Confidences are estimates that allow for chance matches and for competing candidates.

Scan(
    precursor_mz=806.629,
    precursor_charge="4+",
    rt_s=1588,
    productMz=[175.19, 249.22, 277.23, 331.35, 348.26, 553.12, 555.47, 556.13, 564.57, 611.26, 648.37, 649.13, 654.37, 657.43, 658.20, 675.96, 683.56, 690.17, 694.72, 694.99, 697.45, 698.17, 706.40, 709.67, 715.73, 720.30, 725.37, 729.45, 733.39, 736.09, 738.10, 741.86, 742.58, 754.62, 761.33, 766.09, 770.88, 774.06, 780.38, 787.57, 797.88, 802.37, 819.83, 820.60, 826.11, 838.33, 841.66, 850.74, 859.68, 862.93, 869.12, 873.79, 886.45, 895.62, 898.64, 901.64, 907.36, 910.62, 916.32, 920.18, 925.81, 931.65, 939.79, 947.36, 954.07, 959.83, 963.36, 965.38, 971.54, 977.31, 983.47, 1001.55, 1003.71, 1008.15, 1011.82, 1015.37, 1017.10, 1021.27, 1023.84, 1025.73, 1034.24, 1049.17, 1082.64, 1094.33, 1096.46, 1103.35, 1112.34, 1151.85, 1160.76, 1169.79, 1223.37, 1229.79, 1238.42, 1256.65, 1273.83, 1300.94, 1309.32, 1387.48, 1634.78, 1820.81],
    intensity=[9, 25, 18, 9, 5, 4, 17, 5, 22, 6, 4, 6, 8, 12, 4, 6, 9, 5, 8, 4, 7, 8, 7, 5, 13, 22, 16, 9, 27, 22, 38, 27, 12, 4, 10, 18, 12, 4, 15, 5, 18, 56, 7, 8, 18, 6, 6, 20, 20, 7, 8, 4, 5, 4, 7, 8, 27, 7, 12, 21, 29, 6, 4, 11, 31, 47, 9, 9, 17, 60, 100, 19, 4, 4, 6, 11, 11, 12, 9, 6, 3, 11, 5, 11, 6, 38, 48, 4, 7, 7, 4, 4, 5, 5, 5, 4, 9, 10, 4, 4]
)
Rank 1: YLATGNEHDPTGHIC(cam)EDADNRVAQIDRR 99%
Modifications: carbamidomethylation on C15
Molecular formula: C132H207N45O48S
Calculated mass: 3222.4861 Da
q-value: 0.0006
Order taken from the database: Y1-L2, G5-E7, P10-G12, C15-E16, A18-D19, R21-D26
Peak identities:
* 175.19 = y1
* 249.22 = a2
* 277.23 = b2
* 331.35 = y2
* 348.26 = b3
* 564.57 = y9^2+
* 657.43 = y11^2+
* 697.45 = b13^2+
* 738.10 = b20^3+
* 741.86 = y19^3+
* 780.38 = y20^3+
* 802.37 = parent-H2O^4+
* 826.11 = y21^3+
* 859.68 = y14^2+
* 886.45 = b8
* 898.64 = b16^2+
* 916.32 = y15^2+
* 925.81 = y24^3+
* 947.36 = b17-NH3^2+ or b17-H2O^2+
* 959.83 = y25^3+
* 965.38 = b26^3+
* 977.31 = y26-H2O^3+
* 983.47 = y26^3+ or b9-H2O
* 1001.55 = b9
* 1049.17 = b19^2+
* 1112.34 = y19^2+
* 1169.79 = y20^2+
* 1256.65 = b12

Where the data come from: Enzymatic digestion was performed using trypsin. Instrument for these spectra: Orbitrap Fusion Lumos. MS2 resolution: low (0.5 m/z tolerance).